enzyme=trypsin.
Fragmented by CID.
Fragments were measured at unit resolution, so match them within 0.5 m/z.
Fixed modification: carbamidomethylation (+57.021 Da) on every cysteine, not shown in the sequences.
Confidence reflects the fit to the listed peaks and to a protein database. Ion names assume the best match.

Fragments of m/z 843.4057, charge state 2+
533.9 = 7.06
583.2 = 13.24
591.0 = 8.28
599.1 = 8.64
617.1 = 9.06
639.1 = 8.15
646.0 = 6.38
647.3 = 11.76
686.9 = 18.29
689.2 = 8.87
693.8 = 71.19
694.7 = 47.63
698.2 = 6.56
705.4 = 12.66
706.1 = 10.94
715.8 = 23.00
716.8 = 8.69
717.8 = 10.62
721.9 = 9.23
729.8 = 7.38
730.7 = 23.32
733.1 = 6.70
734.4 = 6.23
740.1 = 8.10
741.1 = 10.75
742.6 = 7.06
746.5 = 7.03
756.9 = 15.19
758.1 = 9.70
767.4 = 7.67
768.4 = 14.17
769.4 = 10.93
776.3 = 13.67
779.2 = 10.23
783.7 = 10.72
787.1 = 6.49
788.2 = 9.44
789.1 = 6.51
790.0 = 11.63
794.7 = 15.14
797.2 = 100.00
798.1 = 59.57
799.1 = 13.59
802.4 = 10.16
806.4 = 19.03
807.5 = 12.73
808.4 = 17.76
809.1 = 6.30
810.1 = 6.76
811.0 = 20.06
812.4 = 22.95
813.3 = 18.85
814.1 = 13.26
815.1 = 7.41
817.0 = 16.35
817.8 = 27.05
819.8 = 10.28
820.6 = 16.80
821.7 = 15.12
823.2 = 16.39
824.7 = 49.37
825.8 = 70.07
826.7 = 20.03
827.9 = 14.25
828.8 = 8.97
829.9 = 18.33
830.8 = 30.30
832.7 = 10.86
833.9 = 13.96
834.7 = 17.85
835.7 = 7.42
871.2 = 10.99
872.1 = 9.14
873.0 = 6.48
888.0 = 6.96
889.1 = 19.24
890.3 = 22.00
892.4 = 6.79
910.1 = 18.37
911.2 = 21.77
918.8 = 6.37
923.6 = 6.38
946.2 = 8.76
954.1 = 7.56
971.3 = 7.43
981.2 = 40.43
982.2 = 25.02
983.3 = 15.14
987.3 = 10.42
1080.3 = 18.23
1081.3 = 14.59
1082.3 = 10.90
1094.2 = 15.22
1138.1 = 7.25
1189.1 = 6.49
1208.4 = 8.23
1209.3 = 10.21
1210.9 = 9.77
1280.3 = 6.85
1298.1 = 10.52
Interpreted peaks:
m/z 639.1: y5
m/z 740.1: y6 +T
m/z 797.2: y7 +G
m/z 910.1: y8 +I
m/z 981.2: y9 +A
m/z 1080.3: y10 +V
m/z 1208.4: y11 +Q
m/z 776.3: b8
m/z 889.1: b9 +I
m/z 946.2: b10 +G
m/z 686.9: b7-H2O
m/z 871.2: b9-H2O
m/z 798.1: y7 13C
m/z 982.2: y9 13C
m/z 1081.3: y10 13C
Top hit: GN[Deamidated]AYAQVAIGTDDVYK
Estimated confidence: high
Other possibilities: GNAYAQ[Deamidated]VAIGTDDVYK - very low
Positional isomers that this scan does not fully resolve.
Modifications: deamidation on N2 | Monoisotopic mass: 1684.7944 Da | Precursor mass error: +1.4 ppm | Share of listed intensity explained: 24% | Neutral mass: 1684.797 Da | Order not fixed by the main ion series: G1-A5, D12-K16